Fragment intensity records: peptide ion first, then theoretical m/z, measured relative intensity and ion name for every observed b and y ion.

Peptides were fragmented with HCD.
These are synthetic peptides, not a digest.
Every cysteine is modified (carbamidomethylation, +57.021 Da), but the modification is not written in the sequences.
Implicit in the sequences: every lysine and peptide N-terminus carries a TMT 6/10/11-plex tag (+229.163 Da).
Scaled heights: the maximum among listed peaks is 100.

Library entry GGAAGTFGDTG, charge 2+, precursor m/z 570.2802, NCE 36
m/z 177.087, Int. 44 [y2]; m/z 287.192, Int. 2 [b1]; m/z 292.114, Int. 3 [y3]; m/z 344.213, Int. 4 [b2]; m/z 415.250, Int. 27 [b3]; m/z 486.287, Int. 37 [b4]; m/z 496.204, Int. 3 [y5]; m/z 543.309, Int. 44 [b5]
m/z 644.357, Int. 100 [b6]; m/z 791.425, Int. 19 [b7]; m/z 848.446, Int. 22 [b8]; m/z 963.473, Int. 30 [b9]

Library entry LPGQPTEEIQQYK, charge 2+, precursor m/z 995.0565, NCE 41
m/z 343.254, Int. 100 [b1]; m/z 376.276, Int. 46 [y1]; m/z 440.307, Int. 6 [b2]; m/z 497.328, Int. 15 [b3]; m/z 539.339, Int. 37 [y2]; m/z 625.387, Int. 23 [b4]; m/z 667.398, Int. 20 [y3]; m/z 795.456, Int. 18 [y4]
m/z 823.488, Int. 1 [b6]; m/z 908.540, Int. 9 [y5]; m/z 952.530, Int. 3 [b7]; m/z 1037.583, Int. 5 [y6]; m/z 1081.573, Int. 5 [b8]; m/z 1166.625, Int. 3 [y7]; m/z 1267.673, Int. 2 [y8]; m/z 1364.726, Int. 6 [y9]
m/z 1646.859, Int. 1 [y12]

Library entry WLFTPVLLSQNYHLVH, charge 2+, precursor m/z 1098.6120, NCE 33
m/z 156.077, Int. 35 [y1]; m/z 255.145, Int. 9 [y2]; m/z 368.229, Int. 11 [y3]; m/z 416.250, Int. 30 [b1]; m/z 505.288, Int. 10 [y4]; m/z 529.334, Int. 33 [b2]; m/z 676.402, Int. 27 [b3]; m/z 777.450, Int. 39 [b4]
m/z 915.001, Int. 100 [b13²⁺]; m/z 971.543, Int. 86 [b14²⁺]; m/z 973.571, Int. 20 [b6]; m/z 1021.077, Int. 95 [b15²⁺]; m/z 1086.655, Int. 11 [b7]; m/z 1199.739, Int. 30 [b8]; m/z 1419.774, Int. 19 [y12]; m/z 1528.873, Int. 13 [b11]

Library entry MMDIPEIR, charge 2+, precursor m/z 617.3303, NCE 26
m/z 175.119, Int. 20 [y1]; m/z 288.203, Int. 95 [y2]; m/z 361.211, Int. 8 [b1]; m/z 492.251, Int. 4 [b2]; m/z 514.298, Int. 6 [y4]; m/z 607.278, Int. 100 [b3]; m/z 627.382, Int. 88 [y5]; m/z 720.362, Int. 26 [b4]
m/z 742.409, Int. 3 [y6]; m/z 817.415, Int. 2 [b5]; m/z 873.450, Int. 8 [y7]; m/z 946.458, Int. 88 [b6]; m/z 1059.542, Int. 11 [b7]

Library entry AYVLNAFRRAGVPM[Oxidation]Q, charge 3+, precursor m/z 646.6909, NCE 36
m/z 147.076, Int. 100 [y1]; m/z 294.112, Int. 25 [y2]; m/z 301.207, Int. 28 [b1]; m/z 391.165, Int. 91 [y3]; m/z 464.271, Int. 31 [b2]; m/z 563.339, Int. 69 [b3]; m/z 582.840, Int. 19 [b8²⁺]; m/z 660.891, Int. 16 [b9²⁺]
m/z 676.423, Int. 34 [b4]; m/z 724.920, Int. 16 [b11²⁺]; m/z 774.454, Int. 9 [b12²⁺]; m/z 790.466, Int. 16 [b5]; m/z 819.433, Int. 6 [y14²⁺]; m/z 861.503, Int. 19 [b6]

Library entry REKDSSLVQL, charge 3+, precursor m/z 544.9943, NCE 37
m/z 132.102, Int. 13 [y1]; m/z 260.160, Int. 7 [y2]; m/z 494.303, Int. 33 [b4²⁺]; m/z 515.314, Int. 2 [b2]; m/z 537.819, Int. 4 [b5²⁺]; m/z 581.335, Int. 33 [b6²⁺]; m/z 637.877, Int. 100 [b7²⁺]; m/z 687.411, Int. 52 [b8²⁺]
m/z 751.441, Int. 14 [b9²⁺]; m/z 1118.662, Int. 1 [y8]; m/z 1274.747, Int. 2 [b7]

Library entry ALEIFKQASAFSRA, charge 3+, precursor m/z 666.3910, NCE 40
m/z 246.156, Int. 8 [y2]; m/z 301.207, Int. 81 [b1]; m/z 333.188, Int. 13 [y3]; m/z 414.291, Int. 45 [b2]; m/z 480.257, Int. 11 [y4]; m/z 543.334, Int. 100 [b3]; m/z 551.294, Int. 10 [y5]; m/z 580.876, Int. 45 [b6²⁺]
m/z 597.843, Int. 8 [y9²⁺]; m/z 638.326, Int. 28 [y6]; m/z 644.905, Int. 40 [b7²⁺]; m/z 656.418, Int. 49 [b4]; m/z 671.377, Int. 15 [y10²⁺]; m/z 680.424, Int. 23 [b8²⁺]; m/z 709.363, Int. 24 [y7]; m/z 723.940, Int. 43 [b9²⁺]
m/z 727.919, Int. 18 [y11²⁺]; m/z 759.458, Int. 28 [b10²⁺]; m/z 792.441, Int. 14 [y12²⁺]; m/z 803.486, Int. 15 [b5]; m/z 832.992, Int. 11 [b11²⁺]; m/z 837.421, Int. 24 [y8]; m/z 848.983, Int. 24 [y13²⁺]; m/z 1341.748, Int. 7 [y10]

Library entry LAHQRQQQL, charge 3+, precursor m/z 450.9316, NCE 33
m/z 132.102, Int. 17 [y1]; m/z 276.179, Int. 20 [b3²⁺]; m/z 340.208, Int. 9 [b4²⁺]; m/z 343.254, Int. 15 [b1]; m/z 414.291, Int. 76 [b2]; m/z 418.259, Int. 26 [b5²⁺]; m/z 482.288, Int. 30 [b6²⁺]; m/z 546.317, Int. 100 [b7²⁺]
m/z 551.350, Int. 16 [b3]; m/z 610.346, Int. 42 [b8²⁺]; m/z 672.379, Int. 7 [y5]; m/z 800.437, Int. 16 [y6]

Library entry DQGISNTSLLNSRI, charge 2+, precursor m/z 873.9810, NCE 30
m/z 288.203, Int. 3 [y2]; m/z 345.197, Int. 80 [b1]; m/z 375.235, Int. 100 [y3]; m/z 473.256, Int. 33 [b2]; m/z 489.278, Int. 10 [y4]; m/z 530.277, Int. 23 [b3]; m/z 602.362, Int. 7 [y5]; m/z 643.361, Int. 37 [b4]
m/z 715.446, Int. 3 [y6]; m/z 730.393, Int. 17 [b5]; m/z 802.478, Int. 10 [y7]; m/z 808.434, Int. 47 [b13²⁺]; m/z 844.436, Int. 20 [b6]; m/z 903.526, Int. 10 [y8]; m/z 945.484, Int. 10 [b7]; m/z 1017.569, Int. 10 [y9]
m/z 1032.516, Int. 13 [b8]; m/z 1104.601, Int. 20 [y10]; m/z 1145.600, Int. 20 [b9]; m/z 1217.685, Int. 3 [y11]; m/z 1258.684, Int. 20 [b10]; m/z 1274.706, Int. 13 [y12]; m/z 1372.727, Int. 10 [b11]; m/z 1402.765, Int. 30 [y13]

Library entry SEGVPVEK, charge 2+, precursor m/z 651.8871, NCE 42
m/z 317.202, Int. 22 [b1]; m/z 376.276, Int. 52 [y1]; m/z 446.245, Int. 28 [b2]; m/z 503.266, Int. 83 [b3]; m/z 505.318, Int. 29 [y2]; m/z 602.335, Int. 63 [b4]; m/z 604.387, Int. 8 [y3]; m/z 699.387, Int. 6 [b5]
m/z 701.440, Int. 100 [y4]; m/z 798.456, Int. 8 [b6]; m/z 800.508, Int. 3 [y5]; m/z 857.529, Int. 7 [y6]; m/z 927.498, Int. 6 [b7]; m/z 986.572, Int. 2 [y7]

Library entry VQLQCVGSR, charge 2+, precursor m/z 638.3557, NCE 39
m/z 175.119, Int. 91 [y1]; m/z 262.151, Int. 8 [y2]; m/z 319.172, Int. 20 [y3]; m/z 329.239, Int. 85 [b1]; m/z 418.241, Int. 23 [y4]; m/z 457.297, Int. 100 [b2]; m/z 570.381, Int. 65 [b3]; m/z 578.271, Int. 20 [y5]
m/z 698.440, Int. 81 [b4]; m/z 706.330, Int. 30 [y6]; m/z 819.414, Int. 37 [y7]; m/z 858.471, Int. 60 [b5]; m/z 947.473, Int. 97 [y8]; m/z 957.539, Int. 30 [b6]; m/z 1014.560, Int. 42 [b7]